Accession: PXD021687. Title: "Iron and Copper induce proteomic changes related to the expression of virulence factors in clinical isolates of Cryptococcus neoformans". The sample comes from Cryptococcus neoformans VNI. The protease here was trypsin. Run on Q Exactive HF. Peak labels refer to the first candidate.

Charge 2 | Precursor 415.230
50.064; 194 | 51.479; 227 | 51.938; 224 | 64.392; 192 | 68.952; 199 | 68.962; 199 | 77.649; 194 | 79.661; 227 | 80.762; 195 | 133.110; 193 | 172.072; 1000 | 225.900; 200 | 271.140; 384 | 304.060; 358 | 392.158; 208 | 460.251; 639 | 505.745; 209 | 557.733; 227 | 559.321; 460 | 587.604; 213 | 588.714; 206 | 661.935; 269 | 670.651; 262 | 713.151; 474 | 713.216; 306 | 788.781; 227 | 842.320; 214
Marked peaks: 460.251 is y4, 559.321 is y5, 172.072 is b2, 271.140 is b3
Suggested sequence: GNVVVEGR
How sure: 0.90
Elemental formula: C34H60N12O12
Calculated monoisotopic mass: 828.4454 Da
Explained intensity: 31%
Cleavages seen: 3 of 7
Protein's organism: Cryptococcus neoformans